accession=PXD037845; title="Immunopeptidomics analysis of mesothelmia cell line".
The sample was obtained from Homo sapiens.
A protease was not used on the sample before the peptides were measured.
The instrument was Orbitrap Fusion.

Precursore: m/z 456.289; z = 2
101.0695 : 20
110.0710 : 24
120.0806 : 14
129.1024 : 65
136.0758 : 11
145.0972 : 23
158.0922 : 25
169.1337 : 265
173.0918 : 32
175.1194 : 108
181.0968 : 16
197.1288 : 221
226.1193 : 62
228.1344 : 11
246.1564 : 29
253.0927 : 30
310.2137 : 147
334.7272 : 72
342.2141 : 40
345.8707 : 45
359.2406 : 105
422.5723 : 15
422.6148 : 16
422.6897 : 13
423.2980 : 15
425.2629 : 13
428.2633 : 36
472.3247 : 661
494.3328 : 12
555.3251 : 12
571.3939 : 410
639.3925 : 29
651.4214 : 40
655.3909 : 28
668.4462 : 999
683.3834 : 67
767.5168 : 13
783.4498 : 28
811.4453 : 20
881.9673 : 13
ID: GSVPVIIAR (0.99)
Calculated monoisotopic mass: 910.5600 Da; Bond coverage: 7 of 8; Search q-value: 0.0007; Protein match: Microfibrillar-associated protein 3-like (MFAP3L, O75121); Location: 44-52; Organism: Homo sapiens
Ion assignments:
- 158.09: y1-NH3
- 169.13: int(VP-CO)
- 175.12: y1
- 197.13: int(VP)
- 226.12: b3-H2O
- 246.16: y2
- 310.21: int(PVI)
- 334.73: y6++
- 342.21: y3-NH3
- 359.24: y3
- 423.30: int(PVII)
- 472.32: y4
- 494.33: int(PVIIA)
- 571.39: y5
- 651.42: y6-NH3
- 668.45: y6
- 767.52: y7